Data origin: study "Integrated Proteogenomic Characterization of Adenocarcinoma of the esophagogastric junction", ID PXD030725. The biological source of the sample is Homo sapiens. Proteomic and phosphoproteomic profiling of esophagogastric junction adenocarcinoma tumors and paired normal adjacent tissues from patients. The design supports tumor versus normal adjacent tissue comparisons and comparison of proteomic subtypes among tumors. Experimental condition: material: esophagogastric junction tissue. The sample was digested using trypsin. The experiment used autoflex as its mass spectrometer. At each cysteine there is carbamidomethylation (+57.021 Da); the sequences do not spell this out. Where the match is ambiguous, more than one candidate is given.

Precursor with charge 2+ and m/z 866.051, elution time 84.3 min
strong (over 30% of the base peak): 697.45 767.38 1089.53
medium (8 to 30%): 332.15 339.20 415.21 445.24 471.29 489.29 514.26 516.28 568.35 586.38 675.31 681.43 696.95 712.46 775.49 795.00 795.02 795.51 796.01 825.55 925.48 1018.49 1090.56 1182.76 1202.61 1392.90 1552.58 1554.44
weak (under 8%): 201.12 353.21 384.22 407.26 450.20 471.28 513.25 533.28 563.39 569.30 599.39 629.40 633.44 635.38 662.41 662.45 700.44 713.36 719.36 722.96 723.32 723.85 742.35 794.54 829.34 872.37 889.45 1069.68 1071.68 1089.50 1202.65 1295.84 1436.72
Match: AAPVPLLLMILKPVQK (very strong, 99%)
Calculated mass: 1730.0892 Da
Matched intensity: 21%
Bonds covered: 9 of 15
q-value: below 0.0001
Peptide ends: one end was not made by the enzyme
Order not fixed by the main ion series: P3-V4, L8-M9, P13-K16
Assignments: 339.20 = b4; 471.29 = y4; 599.39 = y5; 696.95 = y12(2+); 712.46 = y6; 795.02 = y14(2+); 795.51 = y14(2+) isotope; 796.01 = y14(2+) 2nd isotope; 825.55 = y7; 1069.68 = y9; 1182.76 = y10; 1295.84 = y11; 1392.90 = y12